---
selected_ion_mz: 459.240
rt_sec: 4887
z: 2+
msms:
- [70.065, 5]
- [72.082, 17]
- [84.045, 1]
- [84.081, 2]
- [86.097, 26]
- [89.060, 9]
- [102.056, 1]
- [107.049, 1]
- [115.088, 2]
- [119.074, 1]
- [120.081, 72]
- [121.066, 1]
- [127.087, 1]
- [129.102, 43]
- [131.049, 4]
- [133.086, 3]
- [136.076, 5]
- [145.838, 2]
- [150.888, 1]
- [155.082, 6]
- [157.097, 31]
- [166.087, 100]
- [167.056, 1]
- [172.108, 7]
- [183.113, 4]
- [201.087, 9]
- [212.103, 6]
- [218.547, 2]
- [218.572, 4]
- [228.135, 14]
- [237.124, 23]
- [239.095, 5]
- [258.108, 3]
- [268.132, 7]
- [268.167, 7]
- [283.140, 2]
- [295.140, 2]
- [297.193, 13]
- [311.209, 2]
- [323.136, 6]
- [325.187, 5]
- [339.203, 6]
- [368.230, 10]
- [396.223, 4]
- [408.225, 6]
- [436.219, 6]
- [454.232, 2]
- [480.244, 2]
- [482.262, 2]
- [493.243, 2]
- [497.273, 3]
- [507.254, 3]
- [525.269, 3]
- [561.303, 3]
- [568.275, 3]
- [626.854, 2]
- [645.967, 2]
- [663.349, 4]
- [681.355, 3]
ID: GVAEGPGLAF
Confidence: 98%
PTMs: none; Cleavages seen: 6 of 9; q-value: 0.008; Source protein: Metal cation symporter ZIP8 (SLC39A8, Q9C0K1); Location: 20-29; Organism: Homo sapiens; Observed mass: 916.465 Da; Residues the ladder does not order: G1-V2, G5-G7
Identified fragments: y(1) 166.087; imm F 120.081; a(2) 129.102; b(2) 157.097; imm L/I 86.097; y(2) 237.124; imm V 72.082; b(3) 228.135; internal AE 201.087; internal PGL 268.167; internal GP 155.082; internal PGLA 339.203; internal GPG 212.103; imm P 70.065; internal GPGL 325.187; b(8)-H2O 663.349; b(8) 681.355; b(7) 568.275; internal AEG 258.108; y(6) 561.303; b(6)-H2O 493.243; internal GP-CO 127.087; imm E-H2O 84.045; imm E 102.056

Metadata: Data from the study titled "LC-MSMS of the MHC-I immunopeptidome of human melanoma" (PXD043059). The sample was sourced from Homo sapiens. Sample conditions: extract: MHC class I immunoprecipitated peptides. Take into account that no protease digestion was applied to these peptides. Instrument for these spectra: orbitrap.